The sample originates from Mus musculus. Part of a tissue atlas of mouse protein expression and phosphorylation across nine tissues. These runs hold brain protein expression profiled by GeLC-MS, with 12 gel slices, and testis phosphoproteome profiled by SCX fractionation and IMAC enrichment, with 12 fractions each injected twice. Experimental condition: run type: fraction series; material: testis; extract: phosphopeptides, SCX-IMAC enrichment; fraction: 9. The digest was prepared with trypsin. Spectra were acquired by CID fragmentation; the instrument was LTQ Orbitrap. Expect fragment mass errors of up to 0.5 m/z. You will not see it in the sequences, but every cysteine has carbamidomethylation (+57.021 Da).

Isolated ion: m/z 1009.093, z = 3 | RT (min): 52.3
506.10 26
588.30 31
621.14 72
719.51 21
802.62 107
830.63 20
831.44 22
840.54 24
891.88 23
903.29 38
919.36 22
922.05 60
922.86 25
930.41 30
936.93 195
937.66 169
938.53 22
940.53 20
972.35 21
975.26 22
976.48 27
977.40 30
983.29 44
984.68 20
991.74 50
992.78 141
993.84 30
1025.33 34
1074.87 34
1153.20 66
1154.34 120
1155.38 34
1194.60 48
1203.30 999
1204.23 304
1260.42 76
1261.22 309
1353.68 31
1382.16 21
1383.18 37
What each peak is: b4 = 506.10 | y5 = 588.30 | b5 = 621.14 | y6 = 719.51 | y13²⁺ or y20³⁺ = 802.62 | y8 = 919.36 | y16²⁺ = 936.93 | b16²⁺ = 972.35 | y17-NH3²⁺ = 992.78 | b8 = 1025.33 | y19²⁺ or b19²⁺ = 1154.34 | y20²⁺ = 1203.30 | y21²⁺ = 1260.42 | y22²⁺ = 1353.68 | y23²⁺ = 1382.16
Suggested sequence: DFGWDPCFQPDGYEQTYAEMPKSEK
Confidence: 99%
Calculated monoisotopic mass: 3024.2582 Da | Matched intensity: 56% | From protein: Inosine triphosphate pyrophosphatase (Itpa, Q9D892) | Protein positions: 148-172 | Taxon: Mus musculus | Neutral mass: 3024.257 Da | Order not fixed by the main ion series: D1-F2, P6-F8, P10-T16, A18-E19, P21-K25